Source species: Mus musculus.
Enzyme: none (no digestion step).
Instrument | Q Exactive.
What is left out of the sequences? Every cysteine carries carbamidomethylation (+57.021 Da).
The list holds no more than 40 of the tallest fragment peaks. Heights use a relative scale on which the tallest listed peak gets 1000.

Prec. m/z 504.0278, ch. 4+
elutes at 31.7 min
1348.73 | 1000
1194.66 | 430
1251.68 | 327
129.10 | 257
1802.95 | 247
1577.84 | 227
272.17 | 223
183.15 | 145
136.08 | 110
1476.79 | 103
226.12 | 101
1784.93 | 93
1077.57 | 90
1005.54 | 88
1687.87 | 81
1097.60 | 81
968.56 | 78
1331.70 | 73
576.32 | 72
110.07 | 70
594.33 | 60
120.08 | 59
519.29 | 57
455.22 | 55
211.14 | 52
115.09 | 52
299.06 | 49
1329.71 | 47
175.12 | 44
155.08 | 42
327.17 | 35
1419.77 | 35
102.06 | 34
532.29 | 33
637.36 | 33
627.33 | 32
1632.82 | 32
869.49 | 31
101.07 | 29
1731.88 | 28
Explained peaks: 175.12 [y1]; 272.17 [y2]; 869.49 [y7]; 968.56 [y8]; 1097.60 [y9]; 1194.66 [y10]; 1251.68 [y11]; 1348.73 [y12]; 1419.77 [y13]; 1476.79 [y14]; 1577.84 [y15]; 1802.95 [y17]; 211.14 [b2]; 594.33 [b6]; 1331.70 [y12-17]; 1687.87 [y16-18]; 1784.93 [y17-18]; 519.29 [b5-18]; 576.32 [b6-18]; 183.15 [a2]; 155.08 [int. PG]; 226.12 [int. PQ]; 327.17 [int. PQT]; 455.22 [int. PQTGA]; 101.07 [imm(Q)]; 102.06 [imm(E)]
ID: PLPQTGAPGPEVKSPREPR [99%]
Modified residues: none
Chemical formula: C88H145N27O27
Monoisotopic mass: 2012.0803 Da
Precursor mass error: +0.9 ppm
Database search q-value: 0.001
Measured neutral mass: 2012.082 Da